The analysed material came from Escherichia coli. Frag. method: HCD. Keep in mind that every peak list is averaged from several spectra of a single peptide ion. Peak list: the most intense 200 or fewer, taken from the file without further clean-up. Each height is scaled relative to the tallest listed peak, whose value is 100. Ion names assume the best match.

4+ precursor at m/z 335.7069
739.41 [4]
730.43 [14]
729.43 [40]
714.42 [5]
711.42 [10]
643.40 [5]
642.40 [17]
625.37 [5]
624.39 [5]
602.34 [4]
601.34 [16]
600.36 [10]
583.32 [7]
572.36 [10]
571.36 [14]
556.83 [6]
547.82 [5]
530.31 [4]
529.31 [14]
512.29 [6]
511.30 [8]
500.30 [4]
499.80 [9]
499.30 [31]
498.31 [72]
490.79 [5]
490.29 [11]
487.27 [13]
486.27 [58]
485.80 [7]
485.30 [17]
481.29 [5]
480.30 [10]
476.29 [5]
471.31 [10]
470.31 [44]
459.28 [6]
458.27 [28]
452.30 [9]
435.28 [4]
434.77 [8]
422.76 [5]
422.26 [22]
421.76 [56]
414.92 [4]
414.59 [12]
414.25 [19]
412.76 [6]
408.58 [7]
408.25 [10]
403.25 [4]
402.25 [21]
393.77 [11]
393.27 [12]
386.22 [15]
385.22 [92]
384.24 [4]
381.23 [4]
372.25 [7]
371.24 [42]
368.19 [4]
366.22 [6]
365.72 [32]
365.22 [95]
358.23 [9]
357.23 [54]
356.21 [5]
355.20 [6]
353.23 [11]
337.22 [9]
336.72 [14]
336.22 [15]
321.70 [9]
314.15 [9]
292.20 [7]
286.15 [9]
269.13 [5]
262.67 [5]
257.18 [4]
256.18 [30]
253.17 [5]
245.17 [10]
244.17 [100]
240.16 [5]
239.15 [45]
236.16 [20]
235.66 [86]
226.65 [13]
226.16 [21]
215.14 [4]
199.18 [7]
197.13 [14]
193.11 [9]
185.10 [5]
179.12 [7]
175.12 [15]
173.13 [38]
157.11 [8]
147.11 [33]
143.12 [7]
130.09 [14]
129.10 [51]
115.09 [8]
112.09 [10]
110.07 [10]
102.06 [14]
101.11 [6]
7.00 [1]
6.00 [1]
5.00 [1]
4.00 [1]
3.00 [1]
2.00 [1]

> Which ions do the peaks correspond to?
147.11 y1, 244.17 y2, 529.31 y4, 642.40 y5, 321.70 y5^2+, 729.43 y6, 365.22 y6^2+, 421.76 y7^2+, 414.25 y10^3+, 256.18 b2, 385.22 b3, 193.11 b3^2+, 498.31 b4, 129.10 y1-H2O, 130.09 y1-NH3, 226.16 y2-H2O, 355.20 y3-H2O, 511.30 y4-H2O, 624.39 y5-H2O, 625.37 y5-NH3, 711.42 y6-H2O, 356.21 y6-H2O^2+, 412.76 y7-H2O^2+, 239.15 b2-NH3, 368.19 b3-NH3, 480.30 b4-H2O, 357.23 a3, 470.31 a4, 286.15 internal RE, 486.27 internal SLRE, 101.11 immonium K, 102.06 immonium E, 112.09 immonium R-NH3, 240.16 b2-NH3 isotope, 245.17 y2 isotope, 257.18 b2 isotope, 358.23 a3 isotope, 365.72 y6^2+ isotope, 366.22 y6^2+ 2nd isotope, 386.22 b3 isotope, 414.59 y10^3+ isotope, 414.92 y10^3+ 2nd isotope, 422.26 y7^2+ isotope, 422.76 y7^2+ 2nd isotope, 471.31 a4 isotope, 487.27 internal SLRE isotope, 499.30 b4 isotope, 500.30 b4 2nd isotope, 530.31 y4 isotope, 643.40 y5 isotope, 730.43 y6 isotope

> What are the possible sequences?
VREILSLREPK 0.99

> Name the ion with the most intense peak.
It is y2 at m/z 244.17: the last 2 residues (PK), charge 1+.